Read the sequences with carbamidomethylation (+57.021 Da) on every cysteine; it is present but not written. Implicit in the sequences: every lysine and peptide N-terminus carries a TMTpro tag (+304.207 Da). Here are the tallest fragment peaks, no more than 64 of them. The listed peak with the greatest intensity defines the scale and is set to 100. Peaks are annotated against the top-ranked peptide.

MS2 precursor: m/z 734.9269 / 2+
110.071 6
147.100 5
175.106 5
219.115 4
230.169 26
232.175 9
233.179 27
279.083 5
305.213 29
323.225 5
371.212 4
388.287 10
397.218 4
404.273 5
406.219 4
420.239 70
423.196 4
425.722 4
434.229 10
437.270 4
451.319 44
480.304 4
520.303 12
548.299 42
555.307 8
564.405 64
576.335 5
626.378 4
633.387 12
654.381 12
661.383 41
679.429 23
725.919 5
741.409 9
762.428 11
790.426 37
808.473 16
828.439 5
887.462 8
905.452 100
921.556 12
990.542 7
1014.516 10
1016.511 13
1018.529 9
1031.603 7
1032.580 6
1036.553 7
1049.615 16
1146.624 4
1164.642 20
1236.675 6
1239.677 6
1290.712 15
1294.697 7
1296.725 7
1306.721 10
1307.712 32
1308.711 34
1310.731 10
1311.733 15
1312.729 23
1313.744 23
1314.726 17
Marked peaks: y1 451.319 | y2 564.405 | y3 679.429 | y4 808.473 | y5 921.556 | y6 1049.615 | b1 420.239 | b2 548.299 | b3 661.383 | b4 790.426 | b5 905.452 | b6 1018.529 | y6-H2O 1031.603 | y6-NH3 1032.580 | a2 520.303 | a3 633.387 | a4 762.428 | a6 990.542 | precursor-H2O^2 725.919 | intact tag 305.213
Hits:
1) DQLEDLK, 99%
Mods: only the fixed ones; Molecular formula: C52[13C]14H111N11[15N]4O21; Monoisotopic mass: 1467.8430 Da; Matched intensity: 55%; Backbone bonds with an ion: 6 of 6; Observed mass: 1467.839 Da

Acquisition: Sampled organism(s): Homo sapiens. The sample: run type: fraction series; material: spinal cord tissue; extract: high-pH reversed-phase peptide fraction; fraction: 55. Proteolytic enzyme: trypsin. Instrument used: Orbitrap Astral. Fragmentation used: HCD.